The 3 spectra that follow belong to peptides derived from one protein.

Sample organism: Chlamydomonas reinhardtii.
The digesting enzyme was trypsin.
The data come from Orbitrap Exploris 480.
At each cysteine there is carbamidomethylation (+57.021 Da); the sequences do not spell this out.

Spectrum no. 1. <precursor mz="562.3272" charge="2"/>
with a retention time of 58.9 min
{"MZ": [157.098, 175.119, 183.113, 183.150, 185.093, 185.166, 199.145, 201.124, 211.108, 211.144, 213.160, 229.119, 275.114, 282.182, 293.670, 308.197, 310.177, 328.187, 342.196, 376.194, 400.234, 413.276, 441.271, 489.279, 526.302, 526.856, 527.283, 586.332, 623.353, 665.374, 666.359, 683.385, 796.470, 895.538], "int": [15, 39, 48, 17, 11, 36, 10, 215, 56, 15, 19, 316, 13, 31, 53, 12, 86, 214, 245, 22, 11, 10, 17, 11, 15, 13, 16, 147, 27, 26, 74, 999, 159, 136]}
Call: EVVLPPISNR
Confidence: 0.99
Not ruled out: none close
Ion assignments: y1 at 175.119, internal LP-CO at 183.150, internal VL-CO at 185.166, internal VV at 199.145, a2 at 201.124, b2-H2O at 211.108, internal LP at 211.144, internal VL at 213.160, b2 at 229.119, y5 2+ at 293.670, internal LPP at 308.197, b3-H2O at 310.177, b3 at 328.187, y6 2+ at 342.196, y3 at 376.194, a4 at 413.276, b4 at 441.271, y4 at 489.279, y5 at 586.332, y6-H2O at 665.374, y6-NH3 at 666.359, y6 at 683.385, y7 at 796.470, y8 at 895.538

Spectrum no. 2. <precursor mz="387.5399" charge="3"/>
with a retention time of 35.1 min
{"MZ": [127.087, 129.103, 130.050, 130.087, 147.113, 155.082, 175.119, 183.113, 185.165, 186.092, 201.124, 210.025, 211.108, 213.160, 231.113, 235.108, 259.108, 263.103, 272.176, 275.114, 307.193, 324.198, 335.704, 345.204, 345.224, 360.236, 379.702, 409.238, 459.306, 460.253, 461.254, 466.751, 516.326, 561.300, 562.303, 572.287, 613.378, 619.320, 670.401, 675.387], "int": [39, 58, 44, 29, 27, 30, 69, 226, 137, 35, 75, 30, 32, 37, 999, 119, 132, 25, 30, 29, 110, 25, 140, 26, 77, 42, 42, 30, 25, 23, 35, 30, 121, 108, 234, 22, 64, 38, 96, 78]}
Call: EVDFGPGVGRK
Confidence: 0.99
Not ruled out: none close
Ion assignments: y1-H2O at 129.103, y1-NH3 at 130.087, y1 at 147.113, a2 at 201.124, b2-H2O at 211.108, y6 2+ at 307.193, y7 2+ at 335.704, y3 at 360.236, y8 2+ at 409.238, y4 at 459.306, y9 2+ at 466.751, y5 at 516.326, y6 at 613.378, y7 at 670.401

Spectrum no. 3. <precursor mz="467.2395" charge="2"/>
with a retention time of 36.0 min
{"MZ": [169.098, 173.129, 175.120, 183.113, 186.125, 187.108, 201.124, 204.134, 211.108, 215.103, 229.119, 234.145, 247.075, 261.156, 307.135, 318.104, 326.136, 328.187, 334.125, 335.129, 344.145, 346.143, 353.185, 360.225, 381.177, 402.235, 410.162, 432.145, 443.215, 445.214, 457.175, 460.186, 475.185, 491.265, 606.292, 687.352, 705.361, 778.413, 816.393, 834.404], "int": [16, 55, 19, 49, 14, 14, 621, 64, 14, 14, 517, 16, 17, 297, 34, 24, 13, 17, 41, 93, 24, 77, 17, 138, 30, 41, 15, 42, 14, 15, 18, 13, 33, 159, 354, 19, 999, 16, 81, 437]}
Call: VEVDMVGGK
Confidence: 0.99
Not ruled out: none close
Ion assignments: y2-H2O at 186.125, y2-NH3 at 187.108, a2 at 201.124, y2 at 204.134, b2-H2O at 211.108, internal VD at 215.103, b2 at 229.119, internal DM at 247.075, y3 at 261.156, internal EVD-H2O at 326.136, b3 at 328.187, internal EVD at 344.145, internal VDM at 346.143, y7 2+ at 353.185, y4 at 360.225, b4 at 443.215, internal VDMV at 445.214, internal EVDM at 475.185, y5 at 491.265, y6 at 606.292, y7-H2O at 687.352, y7 at 705.361, y8-H2O at 816.393, y8 at 834.404

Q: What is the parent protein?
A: Saccharopine dehydrogenase NADP binding domain-containing protein (CHLRE_16g666050v5, A8JF72).

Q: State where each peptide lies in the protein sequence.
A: EVVLPPISNR (255-264), EVDFGPGVGRK (266-276), VEVDMVGGK (357-365).

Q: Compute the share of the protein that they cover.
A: 30 of 448 amino acid residues (7%).